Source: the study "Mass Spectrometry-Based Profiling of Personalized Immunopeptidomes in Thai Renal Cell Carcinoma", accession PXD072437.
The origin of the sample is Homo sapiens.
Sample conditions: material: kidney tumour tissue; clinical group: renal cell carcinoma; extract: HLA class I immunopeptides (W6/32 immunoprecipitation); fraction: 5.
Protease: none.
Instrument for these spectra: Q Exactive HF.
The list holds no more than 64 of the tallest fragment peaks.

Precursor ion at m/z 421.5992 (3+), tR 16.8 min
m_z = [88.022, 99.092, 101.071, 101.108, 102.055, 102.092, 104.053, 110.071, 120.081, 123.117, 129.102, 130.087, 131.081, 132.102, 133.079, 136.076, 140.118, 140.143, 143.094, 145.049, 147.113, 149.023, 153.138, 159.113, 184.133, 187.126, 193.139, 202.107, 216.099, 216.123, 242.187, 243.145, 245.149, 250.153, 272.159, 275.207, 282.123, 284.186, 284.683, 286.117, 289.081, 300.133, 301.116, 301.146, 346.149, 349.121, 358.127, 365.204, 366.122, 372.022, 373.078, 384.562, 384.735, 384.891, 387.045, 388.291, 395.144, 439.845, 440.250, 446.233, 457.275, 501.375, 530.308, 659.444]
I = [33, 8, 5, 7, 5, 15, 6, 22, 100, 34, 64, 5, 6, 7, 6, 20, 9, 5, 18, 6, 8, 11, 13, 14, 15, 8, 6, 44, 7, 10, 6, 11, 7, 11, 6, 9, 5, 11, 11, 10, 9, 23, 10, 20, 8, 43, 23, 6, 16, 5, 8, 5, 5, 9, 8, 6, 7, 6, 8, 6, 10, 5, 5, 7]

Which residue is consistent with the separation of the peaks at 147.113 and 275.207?
A gap of 128.094 fits lysine (K), residue mass 128.095.

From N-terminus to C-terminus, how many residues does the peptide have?
It has 11 residues.

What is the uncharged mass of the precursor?
The value is 1261.776 Da, the product of (m/z − 1.00728) and 3.

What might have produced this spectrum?
KTNLFSALIKK - 99%

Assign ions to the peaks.
y1 147.113, y2 275.207, y3 388.291, y4 501.375, y6 659.444, b4 457.275, y1-H2O 129.102, y1-NH3 130.087, b4-NH3 440.250, a1 101.108, immonium F 120.081

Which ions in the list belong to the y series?
y1, y2, y3, y4 and y6.

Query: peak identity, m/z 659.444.
m/z 659.444 is y6: the last 6 residues (SALIKK), charge 1+.

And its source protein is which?
Tyrosine-protein kinase ABL1 (ABL1, P00519), residues 596 to 606.